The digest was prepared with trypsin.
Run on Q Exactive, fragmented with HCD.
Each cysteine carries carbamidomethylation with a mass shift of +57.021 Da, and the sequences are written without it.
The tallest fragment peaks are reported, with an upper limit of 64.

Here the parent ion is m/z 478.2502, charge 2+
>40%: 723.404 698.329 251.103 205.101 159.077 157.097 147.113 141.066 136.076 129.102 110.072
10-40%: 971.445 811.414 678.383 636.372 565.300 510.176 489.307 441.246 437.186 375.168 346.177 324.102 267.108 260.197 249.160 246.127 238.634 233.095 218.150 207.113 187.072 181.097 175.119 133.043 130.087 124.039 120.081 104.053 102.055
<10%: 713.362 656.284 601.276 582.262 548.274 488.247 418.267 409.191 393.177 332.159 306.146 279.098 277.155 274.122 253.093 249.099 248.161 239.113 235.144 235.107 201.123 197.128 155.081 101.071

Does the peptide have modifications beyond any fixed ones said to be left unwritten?
None.

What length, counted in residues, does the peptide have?
9 residues long.

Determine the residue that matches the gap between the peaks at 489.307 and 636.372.
The two peaks differ by 147.065; this matches phenylalanine (F), residue mass 147.068.

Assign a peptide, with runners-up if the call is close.
TMSFASIAK, probability 0.99

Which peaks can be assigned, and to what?
147.113 → y1
218.150 → y2
418.267 → y4
489.307 → y5
636.372 → y6
723.404 → y7
233.095 → b2
129.102 → y1-18
130.087 → y1-17
201.123 → y2-17
205.101 → a2
306.146 → internal SFA
393.177 → internal SFAS
437.186 → internal MSFA
104.053 → M immonium
120.081 → F immonium

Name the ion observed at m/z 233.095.
The ion b2 gives the peak at m/z 233.095; it corresponds to the first 2 residues (TM), charge 1+.

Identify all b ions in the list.
b2.

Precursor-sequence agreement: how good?
The error is +1.5 ppm relative to the theoretical m/z of 478.2495.

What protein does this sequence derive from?
Gem-associated protein 4 (RCJMB04_17j18, Q5F3G4, Gallus gallus), residues 313 to 321; number of other genes with the same peptide: 2.